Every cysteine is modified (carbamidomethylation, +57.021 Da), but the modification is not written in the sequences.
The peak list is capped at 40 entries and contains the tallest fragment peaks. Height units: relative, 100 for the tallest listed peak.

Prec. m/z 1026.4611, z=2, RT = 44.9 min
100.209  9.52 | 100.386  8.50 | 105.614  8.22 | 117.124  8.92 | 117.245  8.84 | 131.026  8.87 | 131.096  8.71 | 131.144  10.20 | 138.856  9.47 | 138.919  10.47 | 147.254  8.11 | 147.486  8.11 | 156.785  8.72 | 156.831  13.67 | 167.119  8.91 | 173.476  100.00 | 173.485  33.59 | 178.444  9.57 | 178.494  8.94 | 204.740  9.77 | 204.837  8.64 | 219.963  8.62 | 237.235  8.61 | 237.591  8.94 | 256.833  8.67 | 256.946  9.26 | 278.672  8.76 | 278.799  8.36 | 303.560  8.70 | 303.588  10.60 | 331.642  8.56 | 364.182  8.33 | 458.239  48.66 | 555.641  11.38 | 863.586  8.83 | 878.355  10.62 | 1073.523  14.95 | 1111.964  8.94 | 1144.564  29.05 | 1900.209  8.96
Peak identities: 458.239 (y4); 1073.523 (y11); 1144.564 (y12)
Hits:
#1 FADTGESEAASSAGEALPGER [60%]
Precursor neutral mass: 2050.908 Da

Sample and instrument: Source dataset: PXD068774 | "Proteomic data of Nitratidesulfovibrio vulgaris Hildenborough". Sample from Nitratidesulfovibrio vulgaris str. Hildenborough. Sample details: strain: Hildenborough DSM 644; material: whole cell pellet; treatment: no sulfamethoxazole; dose: 0 µM; medium: hydrogen, acetate, sulfate; time: day 31, late stationary phase; extract: tryptic digest of crude extract. Cleavage enzyme: trypsin. Mass spectrometer: Orbitrap Fusion. Fragmentation method: HCD.